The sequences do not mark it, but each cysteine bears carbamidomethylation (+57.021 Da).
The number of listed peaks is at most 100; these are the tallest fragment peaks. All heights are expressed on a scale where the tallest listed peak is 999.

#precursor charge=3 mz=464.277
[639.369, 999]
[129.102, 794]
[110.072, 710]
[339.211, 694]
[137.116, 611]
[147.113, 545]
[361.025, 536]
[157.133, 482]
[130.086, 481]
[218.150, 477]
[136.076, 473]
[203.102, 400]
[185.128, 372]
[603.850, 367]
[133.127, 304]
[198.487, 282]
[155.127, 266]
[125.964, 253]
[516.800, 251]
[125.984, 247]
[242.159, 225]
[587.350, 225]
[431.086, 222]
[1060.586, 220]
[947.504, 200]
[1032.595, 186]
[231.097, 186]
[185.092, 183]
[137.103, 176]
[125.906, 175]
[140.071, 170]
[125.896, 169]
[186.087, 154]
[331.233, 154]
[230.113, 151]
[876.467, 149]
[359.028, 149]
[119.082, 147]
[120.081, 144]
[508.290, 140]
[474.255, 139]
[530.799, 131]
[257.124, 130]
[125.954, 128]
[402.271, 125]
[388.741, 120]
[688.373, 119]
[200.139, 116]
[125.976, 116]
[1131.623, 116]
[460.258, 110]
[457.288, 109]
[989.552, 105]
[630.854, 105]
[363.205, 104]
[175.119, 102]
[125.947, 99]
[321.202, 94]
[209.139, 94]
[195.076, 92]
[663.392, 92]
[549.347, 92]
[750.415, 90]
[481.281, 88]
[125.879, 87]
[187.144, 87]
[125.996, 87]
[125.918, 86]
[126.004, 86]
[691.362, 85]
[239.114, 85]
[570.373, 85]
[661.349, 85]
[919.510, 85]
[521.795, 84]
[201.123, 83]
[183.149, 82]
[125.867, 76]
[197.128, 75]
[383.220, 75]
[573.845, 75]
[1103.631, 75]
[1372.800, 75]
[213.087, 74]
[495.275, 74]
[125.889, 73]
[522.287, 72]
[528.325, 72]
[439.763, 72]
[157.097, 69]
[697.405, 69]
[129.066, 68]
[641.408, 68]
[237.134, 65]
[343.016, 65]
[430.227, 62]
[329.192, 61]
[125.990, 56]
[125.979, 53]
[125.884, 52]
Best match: IATRKAYGQALAK (prob. 0.99)
Mods: none | Monoisotopic mass: 1389.8092 Da | Species: Homo sapiens | Precursor neutral mass: 1389.809 Da | Order not fixed by the main ion series: T3-K5, G8-Q9
Explained peaks: y1-H2O = 129.102 | y1-NH3 = 130.086 | Y immonium = 136.076 | y1 = 147.113 | a2 = 157.133 | b2 = 185.128 | y2-H2O = 200.139 | y2-NH3 = 201.123 | y2 = 218.150 | internal GQA = 257.124 | internal ATR = 329.192 | y3 = 331.233 | internal KAY = 363.205 | y4 = 402.271 | internal ATRK = 457.288 | b9^2+ = 495.275 | b10-H2O^2+ = 521.795 | b10-NH3^2+ = 522.287 | b10^2+ = 530.799 | b5 = 570.373 | y6 = 587.350 | y11^2+ = 603.850 | y12-NH3^2+ = 630.854 | y12^2+ = 639.369 | b6 = 641.408 | y7 = 750.415 | b9 = 989.552 | a10 = 1032.595 | b10 = 1060.586

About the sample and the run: Taxon: Homo sapiens. Experimental condition: strain: Daudi; material: Burkitt lymphoma cells; extract: phosphotyrosine enrichment; method: Q Exactive LC-MS/MS. The peptides result from digestion with trypsin. Fragmentation by HCD.